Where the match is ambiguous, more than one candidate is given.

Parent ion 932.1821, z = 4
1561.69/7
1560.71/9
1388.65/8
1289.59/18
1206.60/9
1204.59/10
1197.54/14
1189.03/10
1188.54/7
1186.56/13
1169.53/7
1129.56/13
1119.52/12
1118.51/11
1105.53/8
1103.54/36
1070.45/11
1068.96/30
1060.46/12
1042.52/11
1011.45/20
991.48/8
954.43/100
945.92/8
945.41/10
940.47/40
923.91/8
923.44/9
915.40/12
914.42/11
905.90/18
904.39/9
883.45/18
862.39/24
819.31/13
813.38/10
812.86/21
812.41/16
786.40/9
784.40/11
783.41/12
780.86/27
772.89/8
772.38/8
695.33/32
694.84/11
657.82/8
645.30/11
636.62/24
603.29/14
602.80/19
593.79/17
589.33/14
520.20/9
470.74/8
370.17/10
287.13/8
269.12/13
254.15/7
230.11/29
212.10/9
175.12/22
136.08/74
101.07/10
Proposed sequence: VPGVTQTEAGYTQGTVDNPSYGDVC(cam)SGTTGHSEVVR 85%; or PVGVTQTEAGYTQGTVDNPSYGDVC(cam)SGTTGHSEVVR 10%
These differ by one swap of neighbours.
Precursor mass error: +2.2 ppm; Backbone bonds with an ion: 21 of 35; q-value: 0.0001; Protein's organism: Arabidopsis thaliana; Order taken from the database: V1-G3, V4-E8, G14-T15, G22-D23, G27-T29, G30-H31, S32-V35
Labelled peaks for the first candidate:
- 175.12: y1
- 589.33: y5
- 783.41: y7
- 1042.52: y10
- 1129.56: y11
- 1289.59: y12
- 645.30: y12^2
- 1388.65: y13
- 694.84: y13^2
- 1560.71: y15
- 780.86: y15^2
- 862.39: y16^2
- 905.90: y17^2
- 954.43: y18^2
- 636.62: y18^3
- 1011.45: y19^2
- 1068.96: y20^2
- 1118.51: y21^2
- 1197.54: y23^2
- 254.15: b3
- 812.41: b8
- 883.45: b9
- 940.47: b10
- 1103.54: b11
- 1204.59: b12
- 945.92: y18-17^2
- 1060.46: y20-17^2
- 1189.03: y23-17^2
- 923.44: b10-17
- 1186.56: b12-18
- 212.10: internal NP
- 230.11: internal TQ
- 269.12: internal TQG-18
- 287.13: internal TQG
- 520.20: internal PSYGD
- 101.07: imm. Q
- 136.08: imm. Y

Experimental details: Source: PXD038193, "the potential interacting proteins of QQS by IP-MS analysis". The sample was taken from Arabidopsis thaliana. The sample: material: anthers; time: flower stage 12-15; genotype: wild type; extract: anti-FLAG immunoprecipitation. Enzymatic digestion was performed using trypsin. The peptide ions were fragmented by HCD; the mass spectrometer was LTQ.